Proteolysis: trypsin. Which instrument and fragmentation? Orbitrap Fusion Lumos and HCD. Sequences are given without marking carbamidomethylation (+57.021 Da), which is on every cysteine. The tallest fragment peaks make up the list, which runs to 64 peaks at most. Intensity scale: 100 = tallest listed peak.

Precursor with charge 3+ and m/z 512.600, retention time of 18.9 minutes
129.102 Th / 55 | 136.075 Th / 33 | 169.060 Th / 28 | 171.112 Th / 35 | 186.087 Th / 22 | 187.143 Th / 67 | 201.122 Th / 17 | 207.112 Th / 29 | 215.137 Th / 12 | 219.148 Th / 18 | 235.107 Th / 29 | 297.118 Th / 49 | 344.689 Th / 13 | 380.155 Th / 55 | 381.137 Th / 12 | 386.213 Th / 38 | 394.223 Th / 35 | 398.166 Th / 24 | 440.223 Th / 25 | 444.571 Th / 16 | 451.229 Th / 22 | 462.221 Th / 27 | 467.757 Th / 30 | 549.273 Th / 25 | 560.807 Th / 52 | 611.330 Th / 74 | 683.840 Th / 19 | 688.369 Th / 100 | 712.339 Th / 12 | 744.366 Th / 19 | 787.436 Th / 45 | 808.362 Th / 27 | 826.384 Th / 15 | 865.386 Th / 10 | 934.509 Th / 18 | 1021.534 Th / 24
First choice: EGQTVSFVAERGQK
Probability: 0.90
Next best: none
Molecular formula: C65H106N20O23; Intensity explained: 60%; Backbone bonds with an ion: 6 of 13; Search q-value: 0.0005
What each peak is: 688.369 (y6) | 344.689 (y6 2+) | 787.436 (y7) | 394.223 (y7 2+) | 934.509 (y8) | 467.757 (y8 2+) | 1021.534 (y9) | 560.807 (y10 2+) | 611.330 (y11 2+) | 129.102 (y1-H2O) | 169.060 (b2-H2O) | 297.118 (b3-H2O) | 398.166 (b4-H2O) | 171.112 (int. VA) | 186.087 (int. GQ) | 201.122 (int. TV) | 207.112 (int. SF-CO) | 235.107 (int. SF)
Further peaks fit a co-eluting peptide: TPNYYPGGR [z=2] - 386.213 (y4) | 549.273 (y5) | 712.339 (y6) | 826.384 (y7)